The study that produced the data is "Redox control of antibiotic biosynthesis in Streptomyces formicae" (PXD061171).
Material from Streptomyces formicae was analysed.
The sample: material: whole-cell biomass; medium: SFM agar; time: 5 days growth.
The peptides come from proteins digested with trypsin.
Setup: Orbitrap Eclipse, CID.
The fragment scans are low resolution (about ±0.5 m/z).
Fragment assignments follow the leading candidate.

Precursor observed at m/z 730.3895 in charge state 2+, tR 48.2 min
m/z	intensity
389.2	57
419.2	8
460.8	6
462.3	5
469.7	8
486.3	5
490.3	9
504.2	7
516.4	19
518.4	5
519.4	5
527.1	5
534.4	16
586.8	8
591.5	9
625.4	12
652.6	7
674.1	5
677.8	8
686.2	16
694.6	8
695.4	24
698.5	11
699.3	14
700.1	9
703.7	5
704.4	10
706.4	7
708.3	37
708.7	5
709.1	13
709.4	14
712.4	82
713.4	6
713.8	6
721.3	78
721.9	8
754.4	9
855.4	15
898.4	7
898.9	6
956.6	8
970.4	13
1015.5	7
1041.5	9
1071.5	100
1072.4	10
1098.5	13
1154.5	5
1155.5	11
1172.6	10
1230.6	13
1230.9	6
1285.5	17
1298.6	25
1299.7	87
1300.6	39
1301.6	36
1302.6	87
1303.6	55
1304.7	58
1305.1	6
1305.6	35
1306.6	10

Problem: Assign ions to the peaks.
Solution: 389.2 y(3) | 419.2 b(2) | 462.3 a(3) | 486.3 y(4)-H2O | 490.3 b(3) | 504.2 y(4) | 591.5 b(4) | 706.4 y(6) | 721.3 prec-H2O^2 | 754.4 b(5) | 855.4 b(6) | 956.6 b(7) | 970.4 y(8) | 1041.5 y(9) | 1071.5 b(8) | 1072.4 b(8) isotope | 1098.5 y(10) | 1154.5 b(9)-H2O | 1172.6 b(9) | 1285.5 b(10)

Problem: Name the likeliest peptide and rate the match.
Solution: [TMTpro]-GGATYTTDTLR (0.99)

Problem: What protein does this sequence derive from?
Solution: Probable nicotinate-nucleotide adenylyltransferase (nadD, A0A291Q7P5), residues 89 to 99.

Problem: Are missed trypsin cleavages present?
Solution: Missed sites: 0.

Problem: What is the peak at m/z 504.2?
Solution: You are looking at y(4) at m/z 504.2, which corresponds to the last 4 residues (DTLR), charge 1+.